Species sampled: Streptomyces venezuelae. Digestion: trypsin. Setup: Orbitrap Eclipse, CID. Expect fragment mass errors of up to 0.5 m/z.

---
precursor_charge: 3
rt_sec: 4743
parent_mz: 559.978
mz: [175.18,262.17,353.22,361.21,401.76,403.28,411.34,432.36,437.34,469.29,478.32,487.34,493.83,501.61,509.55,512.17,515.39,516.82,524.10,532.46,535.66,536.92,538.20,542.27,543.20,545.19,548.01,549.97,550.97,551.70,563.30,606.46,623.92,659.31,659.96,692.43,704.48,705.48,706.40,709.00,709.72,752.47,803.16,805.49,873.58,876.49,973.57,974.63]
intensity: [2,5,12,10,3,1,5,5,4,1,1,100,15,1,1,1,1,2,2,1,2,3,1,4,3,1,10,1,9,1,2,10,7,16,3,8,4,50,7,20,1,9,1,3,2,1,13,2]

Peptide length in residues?
Residues: 13.

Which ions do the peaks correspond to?
262.17 → y2+
361.21 → y3+
432.36 → y4+
563.30 → y5+
692.43 → y6+
805.49 → y7+
876.49 → y8+
973.57 → y9+
487.34 → y9++
536.92 → y10++
606.46 → b3+
705.48 → b4+
353.22 → b4++
401.76 → b5++
873.58 → b6+
437.34 → b6++
493.83 → b7++
623.92 → b9++
659.31 → b10++
709.00 → b11++
752.47 → b12++
706.40 → b4+ M+1
974.63 → y9+ M+1

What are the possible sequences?
[TMTpro]-SDVVPAIEMAVSR
How sure: 99%
Not ruled out: none

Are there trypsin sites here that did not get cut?
None present.

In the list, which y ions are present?
y2, y3, y4, y5, y6, y7, y8, y9 and y10.

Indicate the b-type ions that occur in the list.
b3, b4, b5, b6, b7, b9, b10, b11 and b12.